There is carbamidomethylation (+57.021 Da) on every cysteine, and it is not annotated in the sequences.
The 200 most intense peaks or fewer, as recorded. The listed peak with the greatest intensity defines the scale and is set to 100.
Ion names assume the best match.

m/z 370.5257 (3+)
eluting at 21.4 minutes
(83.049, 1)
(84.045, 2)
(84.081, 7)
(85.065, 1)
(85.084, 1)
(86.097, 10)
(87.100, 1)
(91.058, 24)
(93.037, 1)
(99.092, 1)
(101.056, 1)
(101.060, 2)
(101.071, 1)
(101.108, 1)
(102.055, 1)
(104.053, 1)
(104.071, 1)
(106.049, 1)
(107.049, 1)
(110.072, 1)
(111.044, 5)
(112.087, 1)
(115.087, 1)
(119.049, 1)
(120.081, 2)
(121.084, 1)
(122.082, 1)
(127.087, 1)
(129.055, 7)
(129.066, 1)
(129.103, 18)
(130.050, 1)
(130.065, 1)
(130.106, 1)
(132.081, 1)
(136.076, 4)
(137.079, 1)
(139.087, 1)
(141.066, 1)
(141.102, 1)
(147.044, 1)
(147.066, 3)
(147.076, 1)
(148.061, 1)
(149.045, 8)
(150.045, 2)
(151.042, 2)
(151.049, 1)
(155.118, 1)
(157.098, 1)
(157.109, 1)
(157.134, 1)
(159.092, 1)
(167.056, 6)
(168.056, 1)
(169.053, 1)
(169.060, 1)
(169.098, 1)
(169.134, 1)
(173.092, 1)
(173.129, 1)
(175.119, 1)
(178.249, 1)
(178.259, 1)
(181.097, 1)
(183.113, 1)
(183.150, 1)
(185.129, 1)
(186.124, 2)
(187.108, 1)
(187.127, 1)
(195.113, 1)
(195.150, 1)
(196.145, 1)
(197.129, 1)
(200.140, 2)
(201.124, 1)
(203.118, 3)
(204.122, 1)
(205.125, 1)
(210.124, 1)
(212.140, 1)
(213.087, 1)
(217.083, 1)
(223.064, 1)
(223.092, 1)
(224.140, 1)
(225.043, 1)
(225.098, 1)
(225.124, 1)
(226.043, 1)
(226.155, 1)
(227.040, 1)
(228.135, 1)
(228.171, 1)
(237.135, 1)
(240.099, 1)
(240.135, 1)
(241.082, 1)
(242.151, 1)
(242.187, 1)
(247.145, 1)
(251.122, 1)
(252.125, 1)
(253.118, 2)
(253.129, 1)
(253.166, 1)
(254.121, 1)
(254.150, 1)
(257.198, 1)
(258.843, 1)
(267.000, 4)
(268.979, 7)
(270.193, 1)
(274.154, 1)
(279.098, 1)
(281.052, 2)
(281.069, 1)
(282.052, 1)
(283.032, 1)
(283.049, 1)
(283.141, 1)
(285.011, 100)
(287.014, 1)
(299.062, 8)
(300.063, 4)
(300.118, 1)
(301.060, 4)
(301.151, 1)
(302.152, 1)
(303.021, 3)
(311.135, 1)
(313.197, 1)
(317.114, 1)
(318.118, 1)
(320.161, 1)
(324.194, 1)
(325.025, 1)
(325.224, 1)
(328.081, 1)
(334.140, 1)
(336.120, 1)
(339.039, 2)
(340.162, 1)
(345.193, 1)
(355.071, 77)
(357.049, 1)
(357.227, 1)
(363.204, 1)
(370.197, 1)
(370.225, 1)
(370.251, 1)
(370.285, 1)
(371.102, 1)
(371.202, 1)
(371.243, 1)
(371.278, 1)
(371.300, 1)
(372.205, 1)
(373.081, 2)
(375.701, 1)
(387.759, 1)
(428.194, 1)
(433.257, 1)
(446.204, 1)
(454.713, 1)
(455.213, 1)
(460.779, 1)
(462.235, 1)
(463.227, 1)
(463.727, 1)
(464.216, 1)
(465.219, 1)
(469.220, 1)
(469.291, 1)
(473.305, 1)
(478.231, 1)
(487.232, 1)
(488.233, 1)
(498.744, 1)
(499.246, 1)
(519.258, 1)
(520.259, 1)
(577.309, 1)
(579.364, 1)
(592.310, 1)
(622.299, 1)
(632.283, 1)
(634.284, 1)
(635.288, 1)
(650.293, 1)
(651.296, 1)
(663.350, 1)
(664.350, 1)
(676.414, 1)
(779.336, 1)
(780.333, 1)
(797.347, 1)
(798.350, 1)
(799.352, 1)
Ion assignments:
148.061 y1+ +E
334.140 y2+ +W
462.235 y3+ +K
519.258 y4+ +G
634.284 y5+ +D
797.347 y6+ +Y
463.227 y7++ +K
498.744 y8++ +A
185.129 b2+ +IA
130.050 y1-H2O+
251.122 y4-H2O++
779.336 y6-H2O+
780.333 y6-NH3+
454.713 y7-NH3++
157.134 a2+
84.045 imm. E-H2O
84.081 imm. K-NH3
86.097 imm. L/I
101.108 imm. K
102.055 imm. E
136.076 imm. Y
159.092 imm. W
85.084 imm. K-NH3 iso1
87.100 imm. L/I iso1
137.079 imm. Y iso1
455.213 y7-NH3++ iso1
463.727 y7++ iso1
499.246 y8++ iso1
520.259 y4+ iso1
635.288 y5+ iso1
798.350 y6+ iso1
799.352 y6+ iso2
Proposed peptide: IAKYDGKWE
Confidence: 0.90
Chemical formula: C52H76N12O15 | Cleavages seen: 8 of 8 | Organism: Homo sapiens | Neutral mass: 1108.555 Da | Stretches of unproven order: none

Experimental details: The biological source of the sample is Homo sapiens. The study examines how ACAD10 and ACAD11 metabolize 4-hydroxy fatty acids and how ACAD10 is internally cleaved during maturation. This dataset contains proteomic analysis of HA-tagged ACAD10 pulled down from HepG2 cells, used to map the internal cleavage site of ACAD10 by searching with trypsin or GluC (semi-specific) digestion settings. The sample: material: cell lysate affinity pull-down; extract: anti-HA pull-down. The digest was prepared with Glu-C. Instrument used: Orbitrap Fusion Lumos. Fragmentation used: HCD.